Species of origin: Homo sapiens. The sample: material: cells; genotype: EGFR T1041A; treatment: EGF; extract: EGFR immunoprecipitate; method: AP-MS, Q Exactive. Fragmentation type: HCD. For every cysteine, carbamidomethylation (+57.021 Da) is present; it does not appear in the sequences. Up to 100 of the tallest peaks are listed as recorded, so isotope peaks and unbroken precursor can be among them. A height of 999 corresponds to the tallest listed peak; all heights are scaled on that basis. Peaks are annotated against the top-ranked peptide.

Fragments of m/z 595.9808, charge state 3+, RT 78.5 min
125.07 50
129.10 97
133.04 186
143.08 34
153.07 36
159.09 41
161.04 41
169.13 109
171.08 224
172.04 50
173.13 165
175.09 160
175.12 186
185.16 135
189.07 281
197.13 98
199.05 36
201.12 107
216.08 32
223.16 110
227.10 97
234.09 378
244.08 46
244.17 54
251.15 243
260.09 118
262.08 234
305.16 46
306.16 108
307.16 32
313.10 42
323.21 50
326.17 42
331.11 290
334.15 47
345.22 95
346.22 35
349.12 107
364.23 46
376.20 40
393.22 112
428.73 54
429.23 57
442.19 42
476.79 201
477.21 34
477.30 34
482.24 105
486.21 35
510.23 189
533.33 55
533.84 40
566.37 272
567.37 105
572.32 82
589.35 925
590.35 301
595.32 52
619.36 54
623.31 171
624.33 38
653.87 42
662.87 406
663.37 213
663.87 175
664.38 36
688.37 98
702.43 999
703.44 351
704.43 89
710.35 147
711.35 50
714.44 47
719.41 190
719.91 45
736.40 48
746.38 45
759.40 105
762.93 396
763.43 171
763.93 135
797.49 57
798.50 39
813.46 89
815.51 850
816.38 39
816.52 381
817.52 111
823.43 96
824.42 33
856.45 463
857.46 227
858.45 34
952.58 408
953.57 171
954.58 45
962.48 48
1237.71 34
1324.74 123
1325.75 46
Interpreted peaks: 175.12 is y1; 393.22 is y3; 589.35 is y5; 702.43 is y6; 815.51 is y7; 952.58 is y8; 476.79 is y8(2+); 533.33 is y9(2+); 1237.71 is y11; 619.36 is y11(2+); 1324.74 is y12; 662.87 is y12(2+); 719.41 is y13(2+); 762.93 is y14(2+); 813.46 is y15(2+); 262.08 is b2; 349.12 is b3; 486.21 is b9(2+); 305.16 is y2-NH3; 376.20 is y3-NH3; 572.32 is y5-NH3; 653.87 is y12-H2O(2+); 244.08 is b2-H2O; 331.11 is b3-H2O; 477.21 is b9-H2O(2+); 133.04 is a1; 234.09 is a2; 169.13 is PV-CO internal; 173.13 is SI-CO internal; 197.13 is PV internal; 201.12 is SI internal; 223.16 is LH-CO internal; 251.15 is LH internal; 260.09 is SGD internal; 364.23 is LHI internal; 477.30 is y8(2+) iso1; 533.84 is y9(2+) iso1; 590.35 is y5 iso1; 663.37 is y12(2+) iso1; 703.44 is y6 iso1; 719.91 is y13(2+) iso1; 763.43 is y14(2+) iso1; 763.93 is y14(2+) iso2; 816.52 is y7 iso1; 817.52 is y7 iso2; 953.57 is y8 iso1; 954.58 is y8 iso2; 1325.75 is y12 iso1
Top hit: CTSISGDLHILPVAFR
Assignment confidence: confident
Also possible: -
PTMs: only the fixed ones | Chemical formula: C79H128N22O23S | Theoretical neutral mass: 1784.9243 Da | Mass error: -2.1 ppm | Explained intensity: 67% | From protein: Epidermal growth factor receptor (EGFR, P00533) | Organism: Homo sapiens